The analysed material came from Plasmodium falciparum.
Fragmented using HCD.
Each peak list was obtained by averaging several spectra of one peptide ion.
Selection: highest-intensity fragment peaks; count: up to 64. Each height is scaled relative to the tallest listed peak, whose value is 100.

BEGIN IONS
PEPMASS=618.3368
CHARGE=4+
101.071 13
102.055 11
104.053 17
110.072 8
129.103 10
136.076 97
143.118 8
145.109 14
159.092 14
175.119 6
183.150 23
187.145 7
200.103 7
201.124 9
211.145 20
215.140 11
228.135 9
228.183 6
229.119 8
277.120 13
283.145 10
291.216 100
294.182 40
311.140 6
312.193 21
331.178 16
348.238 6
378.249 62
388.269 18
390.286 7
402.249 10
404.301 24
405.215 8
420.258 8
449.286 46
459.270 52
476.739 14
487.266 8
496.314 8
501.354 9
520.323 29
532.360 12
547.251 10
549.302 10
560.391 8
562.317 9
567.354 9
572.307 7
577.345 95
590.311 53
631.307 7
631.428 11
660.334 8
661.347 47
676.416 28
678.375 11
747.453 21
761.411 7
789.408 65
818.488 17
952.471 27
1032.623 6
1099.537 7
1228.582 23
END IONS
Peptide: [iTRAQ4plex]-VSQMAQYFEPLTLAAVGAASK[iTRAQ4plex], probability 0.99
Mods: an iTRAQ 4-plex tag on the N-terminus and an iTRAQ 4-plex tag on K21
Formula: C106[13C]6H180N26[15N]2O32S
Monoisotopic mass: 2469.3181 Da
Bond coverage: 16 of 20
Residues the ladder does not order: V1-Q3, P10-L11, T12-L13
Assignments: 291.216 -> y1, 378.249 -> y2, 449.286 -> y3, 520.323 -> y4, 577.345 -> y5, 676.416 -> y6, 747.453 -> y7, 818.488 -> y8, 1032.623 -> y10, 459.270 -> b3, 590.311 -> b4, 661.347 -> b5, 789.408 -> b6, 952.471 -> b7, 1099.537 -> b8, 1228.582 -> b9, 562.317 -> a4, 761.411 -> a6, 183.150 -> PL-CO internal, 187.145 -> LT-CO internal, 200.103 -> AQ internal, 211.145 -> PL internal, 215.140 -> LT internal, 228.135 -> AVG internal, 277.120 -> FE internal, 283.145 -> YF-CO internal, 294.182 -> PLT-H2O internal, 311.140 -> YF internal, 312.193 -> PLT internal, 496.314 -> PLTLA internal, 567.354 -> PLTLAA internal, 101.071 -> immonium Q, 102.055 -> immonium E, 104.053 -> immonium M, 136.076 -> immonium Y, 145.109 -> intact tag